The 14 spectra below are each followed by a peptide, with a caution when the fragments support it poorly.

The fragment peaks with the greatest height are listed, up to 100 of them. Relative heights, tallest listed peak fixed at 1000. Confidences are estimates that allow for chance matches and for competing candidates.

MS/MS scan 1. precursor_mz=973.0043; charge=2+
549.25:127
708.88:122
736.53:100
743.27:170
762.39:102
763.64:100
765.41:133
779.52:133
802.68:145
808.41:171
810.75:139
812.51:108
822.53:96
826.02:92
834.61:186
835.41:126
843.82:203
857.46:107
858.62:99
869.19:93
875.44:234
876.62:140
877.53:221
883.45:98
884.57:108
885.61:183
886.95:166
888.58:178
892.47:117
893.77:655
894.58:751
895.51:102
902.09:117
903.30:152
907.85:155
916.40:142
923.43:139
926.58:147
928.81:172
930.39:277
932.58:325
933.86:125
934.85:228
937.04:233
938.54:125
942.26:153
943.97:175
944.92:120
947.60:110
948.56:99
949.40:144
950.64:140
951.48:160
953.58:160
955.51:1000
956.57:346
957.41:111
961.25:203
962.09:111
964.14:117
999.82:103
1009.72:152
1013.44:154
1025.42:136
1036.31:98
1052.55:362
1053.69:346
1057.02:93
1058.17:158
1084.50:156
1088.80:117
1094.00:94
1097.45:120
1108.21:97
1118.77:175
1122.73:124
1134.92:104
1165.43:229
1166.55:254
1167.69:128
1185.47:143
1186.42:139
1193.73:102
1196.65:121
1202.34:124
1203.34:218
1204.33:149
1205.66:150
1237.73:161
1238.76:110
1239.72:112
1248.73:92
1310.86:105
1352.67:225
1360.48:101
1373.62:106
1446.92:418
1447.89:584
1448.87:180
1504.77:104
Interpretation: GTPDQPLALTESSVGAFVR
Est. probability: 80%
Also possible: something else (20%)
Peak labels:
893.77: b9 or y17++
1446.92: y14
1052.55: y10
875.44: b9-H2O
951.48: y9
876.62: b9-H2O M+1
549.25: y5
964.14: precursor-H2O++
762.39: b8-H2O
822.53: y8

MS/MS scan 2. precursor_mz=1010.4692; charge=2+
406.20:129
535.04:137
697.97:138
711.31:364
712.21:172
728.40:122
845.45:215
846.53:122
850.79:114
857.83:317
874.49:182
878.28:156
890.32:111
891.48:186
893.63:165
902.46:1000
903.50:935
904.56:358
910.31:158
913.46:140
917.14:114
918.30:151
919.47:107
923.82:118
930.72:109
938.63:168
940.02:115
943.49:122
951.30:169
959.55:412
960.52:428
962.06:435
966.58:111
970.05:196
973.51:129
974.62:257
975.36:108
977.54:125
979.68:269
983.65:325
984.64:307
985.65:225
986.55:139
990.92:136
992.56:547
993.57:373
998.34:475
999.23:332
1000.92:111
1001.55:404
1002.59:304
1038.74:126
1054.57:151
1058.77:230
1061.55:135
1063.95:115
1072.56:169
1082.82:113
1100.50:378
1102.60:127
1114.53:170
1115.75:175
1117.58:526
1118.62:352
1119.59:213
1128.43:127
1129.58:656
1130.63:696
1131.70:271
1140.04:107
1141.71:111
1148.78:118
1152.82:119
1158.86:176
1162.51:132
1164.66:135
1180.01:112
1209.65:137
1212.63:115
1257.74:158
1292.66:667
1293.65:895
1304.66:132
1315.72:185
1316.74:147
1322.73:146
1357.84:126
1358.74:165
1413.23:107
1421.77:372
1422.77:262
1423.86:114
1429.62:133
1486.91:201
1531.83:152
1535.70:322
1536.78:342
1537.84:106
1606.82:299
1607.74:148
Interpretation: GQDLANEYGLNFYETSAK
Est. probability: 99%
Also possible: none close
Peak labels:
1292.66: y11
1129.58: y10
959.55: y8
1001.55: precursor-H2O++
1421.77: y12
711.31: b7-NH3 or y12++
1536.78: y13 M+1
1535.70: y13
1606.82: y14
1422.77: y12 M+1
845.45: y7
891.48: b8
874.49: b8-NH3
1072.56: y9
1054.57: y9-H2O
1607.74: y14 M+1
1322.73: b12
1061.55: b10
1304.66: b12-H2O
406.20: y4
728.40: b7
846.53: y7 M+1

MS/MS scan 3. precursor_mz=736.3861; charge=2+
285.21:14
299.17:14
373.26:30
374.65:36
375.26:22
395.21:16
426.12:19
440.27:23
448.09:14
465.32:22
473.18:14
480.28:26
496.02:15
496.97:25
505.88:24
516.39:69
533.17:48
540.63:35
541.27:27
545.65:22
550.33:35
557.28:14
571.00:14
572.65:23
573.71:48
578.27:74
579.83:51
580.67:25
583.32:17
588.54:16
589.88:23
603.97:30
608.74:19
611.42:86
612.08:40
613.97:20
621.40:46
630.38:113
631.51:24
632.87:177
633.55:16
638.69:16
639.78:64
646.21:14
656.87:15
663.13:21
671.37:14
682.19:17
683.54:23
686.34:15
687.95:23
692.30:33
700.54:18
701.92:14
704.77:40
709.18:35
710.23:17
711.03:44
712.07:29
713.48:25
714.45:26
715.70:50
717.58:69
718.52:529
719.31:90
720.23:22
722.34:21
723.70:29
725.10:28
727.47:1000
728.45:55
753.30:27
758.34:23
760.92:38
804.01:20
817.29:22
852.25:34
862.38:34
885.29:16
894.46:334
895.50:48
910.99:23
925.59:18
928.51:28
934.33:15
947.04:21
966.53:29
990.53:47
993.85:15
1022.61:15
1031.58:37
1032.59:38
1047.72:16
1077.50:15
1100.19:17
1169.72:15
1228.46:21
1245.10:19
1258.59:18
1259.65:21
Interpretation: VLDIHPEEVHQR
Est. probability: 95%
Also possible: none close
Peak labels:
727.47: precursor-H2O++
894.46: y7
630.38: y10++
578.27: b5
895.50: y7 M+1
1032.59: b9
1031.58: y8
550.33: a5
440.27: y3
1259.65: y10

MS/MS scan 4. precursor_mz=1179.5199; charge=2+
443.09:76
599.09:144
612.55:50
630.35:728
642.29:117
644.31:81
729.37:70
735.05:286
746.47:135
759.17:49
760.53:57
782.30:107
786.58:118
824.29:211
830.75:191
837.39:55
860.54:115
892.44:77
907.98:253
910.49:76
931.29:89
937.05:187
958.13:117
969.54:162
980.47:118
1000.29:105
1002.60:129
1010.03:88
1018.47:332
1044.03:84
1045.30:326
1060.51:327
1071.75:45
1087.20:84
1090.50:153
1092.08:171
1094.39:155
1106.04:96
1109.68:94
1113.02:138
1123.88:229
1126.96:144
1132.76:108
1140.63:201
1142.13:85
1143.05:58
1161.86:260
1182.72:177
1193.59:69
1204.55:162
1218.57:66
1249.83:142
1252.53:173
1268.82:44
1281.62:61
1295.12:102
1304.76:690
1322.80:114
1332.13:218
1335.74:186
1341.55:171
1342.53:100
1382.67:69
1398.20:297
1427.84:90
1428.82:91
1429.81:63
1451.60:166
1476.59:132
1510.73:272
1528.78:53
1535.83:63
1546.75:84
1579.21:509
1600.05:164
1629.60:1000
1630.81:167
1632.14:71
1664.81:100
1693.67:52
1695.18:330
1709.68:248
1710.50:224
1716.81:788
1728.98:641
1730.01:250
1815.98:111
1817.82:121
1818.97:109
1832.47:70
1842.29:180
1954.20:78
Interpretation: VANELDSPGQEEASTAEPEGDGR
Est. probability: 90%
Also possible: none close
Peak labels:
1629.60: y16
1716.81: y17
630.35: y6
1728.98: b17
1018.47: y10
1510.73: b15-H2O
1730.01: b17 M+1
1140.63: b11
1252.53: b12-NH3
642.29: b6
1428.82: b14 M+1
1427.84: b14
729.37: b7
1218.57: y12
1528.78: b15

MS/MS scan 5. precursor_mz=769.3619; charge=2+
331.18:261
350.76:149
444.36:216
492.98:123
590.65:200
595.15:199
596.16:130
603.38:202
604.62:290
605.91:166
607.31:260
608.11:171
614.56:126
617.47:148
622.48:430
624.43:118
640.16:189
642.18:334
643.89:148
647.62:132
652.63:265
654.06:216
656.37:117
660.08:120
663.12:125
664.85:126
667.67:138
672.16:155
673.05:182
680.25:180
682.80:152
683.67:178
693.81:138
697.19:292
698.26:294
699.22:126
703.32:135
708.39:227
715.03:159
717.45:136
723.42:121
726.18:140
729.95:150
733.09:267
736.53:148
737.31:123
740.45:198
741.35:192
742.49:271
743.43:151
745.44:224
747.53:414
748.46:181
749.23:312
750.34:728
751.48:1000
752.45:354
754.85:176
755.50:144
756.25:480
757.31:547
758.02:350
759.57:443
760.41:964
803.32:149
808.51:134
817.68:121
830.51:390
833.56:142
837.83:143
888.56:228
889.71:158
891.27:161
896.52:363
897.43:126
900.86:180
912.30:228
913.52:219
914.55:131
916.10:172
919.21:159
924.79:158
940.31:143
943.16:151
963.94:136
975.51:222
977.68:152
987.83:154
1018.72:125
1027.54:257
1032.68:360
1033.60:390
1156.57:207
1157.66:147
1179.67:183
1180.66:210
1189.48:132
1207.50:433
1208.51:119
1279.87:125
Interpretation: AYFEMMGTYLGVR
Est. probability: 99%
Also possible: none close
Peak labels:
760.41: precursor-H2O++
1207.50: b10
896.52: y8
642.18: b5
331.18: y3
607.31: y5
1027.54: y9
708.39: y6
444.36: y4
1156.57: y10
1157.66: y10 M+1
1189.48: b10-H2O
897.43: y8 M+1
1208.51: b10 M+1

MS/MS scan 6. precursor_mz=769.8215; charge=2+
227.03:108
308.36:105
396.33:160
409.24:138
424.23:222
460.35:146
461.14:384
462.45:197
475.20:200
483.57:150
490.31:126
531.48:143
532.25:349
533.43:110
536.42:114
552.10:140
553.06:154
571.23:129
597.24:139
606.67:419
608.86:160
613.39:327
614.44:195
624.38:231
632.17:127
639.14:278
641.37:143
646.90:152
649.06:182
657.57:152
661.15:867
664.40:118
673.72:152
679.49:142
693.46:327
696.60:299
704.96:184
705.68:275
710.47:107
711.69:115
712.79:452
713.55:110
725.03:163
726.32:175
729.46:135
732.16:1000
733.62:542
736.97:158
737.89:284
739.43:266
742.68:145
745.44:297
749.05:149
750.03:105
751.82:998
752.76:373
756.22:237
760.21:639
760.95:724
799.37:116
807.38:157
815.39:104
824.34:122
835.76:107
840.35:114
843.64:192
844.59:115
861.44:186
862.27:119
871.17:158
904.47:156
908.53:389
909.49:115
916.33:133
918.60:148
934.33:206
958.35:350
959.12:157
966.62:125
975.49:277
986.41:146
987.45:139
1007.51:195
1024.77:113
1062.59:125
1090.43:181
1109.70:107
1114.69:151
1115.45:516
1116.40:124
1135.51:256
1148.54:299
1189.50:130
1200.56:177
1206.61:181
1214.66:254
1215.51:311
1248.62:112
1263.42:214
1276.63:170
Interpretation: FDEGDNEAEAGASAR
Est. probability: 99%
Also possible: none close
Peak labels:
732.16: y8
661.15: y7
760.95: precursor-H2O++
461.14: y5
532.25: y6
975.49: y10
1135.51: b11
861.44: y9
1090.43: y11
1276.63: y13
807.38: b7
862.27: y9 M+1
533.43: y6 M+1

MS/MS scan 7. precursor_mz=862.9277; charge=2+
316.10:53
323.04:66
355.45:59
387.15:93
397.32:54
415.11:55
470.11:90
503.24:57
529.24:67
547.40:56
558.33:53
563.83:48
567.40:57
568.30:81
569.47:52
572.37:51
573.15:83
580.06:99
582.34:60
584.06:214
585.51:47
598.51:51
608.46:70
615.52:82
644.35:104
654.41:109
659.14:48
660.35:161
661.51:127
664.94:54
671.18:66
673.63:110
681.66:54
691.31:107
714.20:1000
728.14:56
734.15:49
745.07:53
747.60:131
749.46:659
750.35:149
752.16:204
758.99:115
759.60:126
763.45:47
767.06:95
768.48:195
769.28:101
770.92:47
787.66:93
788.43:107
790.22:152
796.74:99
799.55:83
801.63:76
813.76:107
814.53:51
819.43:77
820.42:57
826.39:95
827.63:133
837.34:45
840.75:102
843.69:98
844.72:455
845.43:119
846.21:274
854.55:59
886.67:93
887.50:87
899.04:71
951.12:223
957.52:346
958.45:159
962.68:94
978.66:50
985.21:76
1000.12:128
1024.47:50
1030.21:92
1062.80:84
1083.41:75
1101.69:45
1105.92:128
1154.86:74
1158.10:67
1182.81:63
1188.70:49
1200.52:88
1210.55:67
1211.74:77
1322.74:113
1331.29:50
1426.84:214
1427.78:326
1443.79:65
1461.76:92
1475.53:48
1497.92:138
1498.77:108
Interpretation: VQAPENEPLTQDQQK
Est. probability: 98%
Also possible: none close
Peak labels:
714.20: y12++
749.46: y13++
957.52: y8
1426.84: y12
768.48: b7
958.45: y8 M+1
1497.92: y13
747.60: y6
1322.74: b12
1498.77: y13 M+1
813.76: y14++
769.28: b7 M+1
1200.52: y10
1182.81: y10-H2O
978.66: b9

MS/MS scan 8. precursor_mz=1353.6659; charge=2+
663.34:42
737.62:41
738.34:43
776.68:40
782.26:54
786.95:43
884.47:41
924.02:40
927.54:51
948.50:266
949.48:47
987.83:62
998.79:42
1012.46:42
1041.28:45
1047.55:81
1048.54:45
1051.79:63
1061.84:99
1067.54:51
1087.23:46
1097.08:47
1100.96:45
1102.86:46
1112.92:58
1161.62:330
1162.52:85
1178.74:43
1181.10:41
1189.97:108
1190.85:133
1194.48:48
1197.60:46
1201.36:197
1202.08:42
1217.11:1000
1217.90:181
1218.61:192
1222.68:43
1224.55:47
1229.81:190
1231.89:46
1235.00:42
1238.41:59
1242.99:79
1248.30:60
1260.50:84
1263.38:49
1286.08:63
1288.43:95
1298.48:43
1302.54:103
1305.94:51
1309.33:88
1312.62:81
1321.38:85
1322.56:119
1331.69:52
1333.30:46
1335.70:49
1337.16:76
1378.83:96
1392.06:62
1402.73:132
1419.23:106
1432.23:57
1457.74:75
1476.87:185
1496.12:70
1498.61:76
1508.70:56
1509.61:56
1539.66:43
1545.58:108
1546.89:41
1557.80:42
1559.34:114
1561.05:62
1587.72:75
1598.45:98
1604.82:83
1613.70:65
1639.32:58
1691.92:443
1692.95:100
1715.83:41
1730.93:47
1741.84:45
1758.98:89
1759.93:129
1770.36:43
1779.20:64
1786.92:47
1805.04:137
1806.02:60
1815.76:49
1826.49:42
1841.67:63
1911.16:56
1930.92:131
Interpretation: YGSGAVYGFLSQDTVNVGDLTVTSQK
Est. probability: 90%
Also possible: none close
Peak labels:
1691.92: y16
1161.62: y11
948.50: y9
1476.87: y14
1805.04: y17
1930.92: b19
1692.95: y16 M+1
1758.98: b17
1162.52: y11 M+1
1604.82: y15
1047.55: y10
1806.02: y17 M+1
949.48: y9 M+1
1786.92: y17-H2O
1048.54: y10 M+1
1741.84: b17-NH3
663.34: y6
884.47: b9-H2O

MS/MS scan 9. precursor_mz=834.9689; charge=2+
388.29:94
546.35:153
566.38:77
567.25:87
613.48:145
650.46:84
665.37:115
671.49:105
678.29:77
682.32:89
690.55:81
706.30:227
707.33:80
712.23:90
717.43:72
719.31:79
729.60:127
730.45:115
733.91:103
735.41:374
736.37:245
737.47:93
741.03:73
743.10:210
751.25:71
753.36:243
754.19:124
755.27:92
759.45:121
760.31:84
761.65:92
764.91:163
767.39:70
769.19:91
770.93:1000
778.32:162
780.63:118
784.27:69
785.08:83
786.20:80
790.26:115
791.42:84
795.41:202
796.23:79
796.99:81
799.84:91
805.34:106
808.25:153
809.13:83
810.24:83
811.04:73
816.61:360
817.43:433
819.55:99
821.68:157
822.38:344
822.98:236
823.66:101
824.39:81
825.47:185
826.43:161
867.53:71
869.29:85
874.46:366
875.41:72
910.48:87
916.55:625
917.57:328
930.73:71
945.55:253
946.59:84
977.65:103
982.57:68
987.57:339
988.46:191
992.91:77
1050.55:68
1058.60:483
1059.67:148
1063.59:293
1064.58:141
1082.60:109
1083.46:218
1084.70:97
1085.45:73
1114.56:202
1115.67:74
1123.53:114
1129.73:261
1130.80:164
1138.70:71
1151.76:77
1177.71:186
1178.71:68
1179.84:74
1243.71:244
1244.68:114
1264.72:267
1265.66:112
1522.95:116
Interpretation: IAQLNAAIDNVSAQLK
Est. probability: 99%
Also possible: none close
Peak labels:
1058.60: y10
874.46: y8
987.57: y9
1264.72: b13-NH3
1129.73: y11
1243.71: y12
743.10: y14++
795.41: b8
988.46: y9 M+1
1130.80: y11 M+1
546.35: y5
1059.67: y10 M+1
759.45: y7
1522.95: b15
665.37: b7-NH3
1244.68: y12 M+1
1123.53: b11
1265.66: b13-NH3 M+1
388.29: y3
682.32: b7
910.48: b9
796.23: b8 M+1
875.41: y8 M+1

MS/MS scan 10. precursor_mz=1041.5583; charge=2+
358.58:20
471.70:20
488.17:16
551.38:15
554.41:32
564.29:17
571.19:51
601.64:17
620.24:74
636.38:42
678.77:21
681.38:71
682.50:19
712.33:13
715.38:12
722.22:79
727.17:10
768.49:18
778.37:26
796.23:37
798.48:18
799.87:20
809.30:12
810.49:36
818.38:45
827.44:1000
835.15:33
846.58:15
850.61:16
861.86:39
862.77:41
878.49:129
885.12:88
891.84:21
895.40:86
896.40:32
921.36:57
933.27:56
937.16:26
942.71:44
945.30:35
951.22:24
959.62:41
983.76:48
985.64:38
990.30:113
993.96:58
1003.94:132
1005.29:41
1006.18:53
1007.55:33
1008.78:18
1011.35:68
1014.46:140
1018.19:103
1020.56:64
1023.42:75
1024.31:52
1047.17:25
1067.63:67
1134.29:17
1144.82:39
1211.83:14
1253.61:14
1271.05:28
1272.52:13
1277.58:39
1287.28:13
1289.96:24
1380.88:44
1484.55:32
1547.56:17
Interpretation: no peptide assigned

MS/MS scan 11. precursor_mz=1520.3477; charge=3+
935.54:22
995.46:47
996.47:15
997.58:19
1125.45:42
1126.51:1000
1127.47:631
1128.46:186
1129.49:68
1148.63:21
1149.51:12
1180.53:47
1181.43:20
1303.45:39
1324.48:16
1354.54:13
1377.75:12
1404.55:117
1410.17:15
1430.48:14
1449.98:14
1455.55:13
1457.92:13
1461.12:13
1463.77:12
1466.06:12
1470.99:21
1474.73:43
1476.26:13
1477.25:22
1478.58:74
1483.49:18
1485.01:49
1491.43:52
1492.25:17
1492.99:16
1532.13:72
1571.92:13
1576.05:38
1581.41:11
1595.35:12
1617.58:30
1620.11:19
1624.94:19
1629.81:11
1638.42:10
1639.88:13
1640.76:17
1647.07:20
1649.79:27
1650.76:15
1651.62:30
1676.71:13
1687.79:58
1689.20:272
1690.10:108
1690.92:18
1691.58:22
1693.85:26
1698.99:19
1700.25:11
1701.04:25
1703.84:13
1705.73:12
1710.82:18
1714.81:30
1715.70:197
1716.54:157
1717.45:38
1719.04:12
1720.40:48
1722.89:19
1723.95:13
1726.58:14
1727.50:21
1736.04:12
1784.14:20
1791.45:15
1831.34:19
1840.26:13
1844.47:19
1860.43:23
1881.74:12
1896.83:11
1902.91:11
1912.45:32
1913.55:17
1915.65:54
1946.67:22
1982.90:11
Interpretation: none found

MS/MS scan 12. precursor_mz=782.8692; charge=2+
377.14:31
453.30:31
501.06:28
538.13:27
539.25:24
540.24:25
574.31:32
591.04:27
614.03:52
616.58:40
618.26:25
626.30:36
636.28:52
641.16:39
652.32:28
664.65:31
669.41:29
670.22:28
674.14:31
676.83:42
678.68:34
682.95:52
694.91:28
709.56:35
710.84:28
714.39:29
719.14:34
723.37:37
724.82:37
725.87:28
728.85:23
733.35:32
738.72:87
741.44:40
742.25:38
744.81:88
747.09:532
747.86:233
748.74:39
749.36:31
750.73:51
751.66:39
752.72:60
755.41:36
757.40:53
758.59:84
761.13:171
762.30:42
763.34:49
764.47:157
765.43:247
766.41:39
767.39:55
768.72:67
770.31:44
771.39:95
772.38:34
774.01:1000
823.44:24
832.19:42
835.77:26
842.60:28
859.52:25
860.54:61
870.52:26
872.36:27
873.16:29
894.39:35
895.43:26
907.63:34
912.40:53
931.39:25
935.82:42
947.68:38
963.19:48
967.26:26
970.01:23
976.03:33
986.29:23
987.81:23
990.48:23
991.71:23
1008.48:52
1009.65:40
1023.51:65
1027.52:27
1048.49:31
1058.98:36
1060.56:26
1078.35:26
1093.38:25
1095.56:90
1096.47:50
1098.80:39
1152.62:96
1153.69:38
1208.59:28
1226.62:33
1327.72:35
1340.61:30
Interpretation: QPIMSNEEFDNLK
Est. probability: 99%
Also possible: none close
Peak labels:
774.01: precursor-H2O++
765.43: y6
1095.56: y9
912.40: b8-NH3
636.28: y5
1008.48: y8
1096.47: y9 M+1
1009.65: y8 M+1
766.41: y6 M+1
894.39: y7
1226.62: y10
453.30: b4-NH3
1208.59: y10-H2O
895.43: y7 M+1
540.24: b5-NH3
990.48: y8-H2O

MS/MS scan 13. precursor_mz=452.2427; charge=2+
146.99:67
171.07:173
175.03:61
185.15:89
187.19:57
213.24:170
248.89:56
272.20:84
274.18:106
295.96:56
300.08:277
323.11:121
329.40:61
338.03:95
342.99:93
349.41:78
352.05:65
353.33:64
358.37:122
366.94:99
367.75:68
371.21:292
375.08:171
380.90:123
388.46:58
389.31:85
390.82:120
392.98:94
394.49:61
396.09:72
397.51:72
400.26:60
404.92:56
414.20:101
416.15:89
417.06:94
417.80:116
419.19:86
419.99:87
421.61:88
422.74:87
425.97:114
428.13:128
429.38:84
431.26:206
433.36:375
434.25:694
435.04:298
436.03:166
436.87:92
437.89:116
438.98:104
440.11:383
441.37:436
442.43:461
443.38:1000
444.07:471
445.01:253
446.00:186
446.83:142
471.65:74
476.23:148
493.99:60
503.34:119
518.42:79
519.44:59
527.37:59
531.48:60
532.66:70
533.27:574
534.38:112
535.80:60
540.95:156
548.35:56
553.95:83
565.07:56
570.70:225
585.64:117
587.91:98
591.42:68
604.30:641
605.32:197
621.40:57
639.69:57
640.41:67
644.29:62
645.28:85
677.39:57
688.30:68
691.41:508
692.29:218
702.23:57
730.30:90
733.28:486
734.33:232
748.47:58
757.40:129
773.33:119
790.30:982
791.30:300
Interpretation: IGEAGSIEK
Est. probability: 90%
Also possible: none close
Peak labels:
443.38: precursor-H2O++
790.30: y8
604.30: y6
533.27: y5
733.28: y7
791.30: y8 M+1
371.21: b4 or y3-H2O
300.08: b3
734.33: y7 M+1
605.32: y6 M+1
171.07: b2
476.23: y4
757.40: b8
428.13: b5
773.33: y8-NH3
534.38: y5 M+1
389.31: y3
272.20: a3
146.99: y1

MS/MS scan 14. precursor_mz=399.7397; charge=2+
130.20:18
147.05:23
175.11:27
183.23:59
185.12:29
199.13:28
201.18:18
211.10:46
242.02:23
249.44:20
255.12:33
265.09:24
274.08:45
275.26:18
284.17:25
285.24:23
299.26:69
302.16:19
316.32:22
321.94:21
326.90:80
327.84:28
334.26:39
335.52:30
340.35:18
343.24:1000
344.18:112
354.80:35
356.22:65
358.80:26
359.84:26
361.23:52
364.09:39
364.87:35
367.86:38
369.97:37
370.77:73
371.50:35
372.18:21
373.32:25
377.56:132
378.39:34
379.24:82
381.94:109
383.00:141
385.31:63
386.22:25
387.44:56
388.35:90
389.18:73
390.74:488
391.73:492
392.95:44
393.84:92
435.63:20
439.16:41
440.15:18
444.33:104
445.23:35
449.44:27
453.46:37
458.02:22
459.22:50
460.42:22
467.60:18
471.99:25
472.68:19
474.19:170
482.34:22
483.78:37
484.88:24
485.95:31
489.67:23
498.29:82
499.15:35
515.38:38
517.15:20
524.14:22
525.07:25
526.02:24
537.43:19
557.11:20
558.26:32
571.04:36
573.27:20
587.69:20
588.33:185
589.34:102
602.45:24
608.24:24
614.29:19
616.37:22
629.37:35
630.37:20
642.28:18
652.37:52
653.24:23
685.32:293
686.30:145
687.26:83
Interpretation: LPEALQK
Est. probability: 80%
Also possible: something else (20%)
Peak labels:
343.24: y6++
390.74: precursor-H2O++
685.32: y6
588.33: y5
686.30: y6 M+1
388.35: y3
183.23: a2
652.37: b6
211.10: b2
653.24: b6 M+1
147.05: y1

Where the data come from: The biological material was derived from Ceratopteris richardii. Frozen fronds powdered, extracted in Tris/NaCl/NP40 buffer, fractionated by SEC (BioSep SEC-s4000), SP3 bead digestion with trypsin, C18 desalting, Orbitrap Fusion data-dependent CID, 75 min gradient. The peptides result from digestion with trypsin. The instrument in this experiment was Orbitrap Fusion. Fragment masses are of low resolution, good to about 0.5 m/z.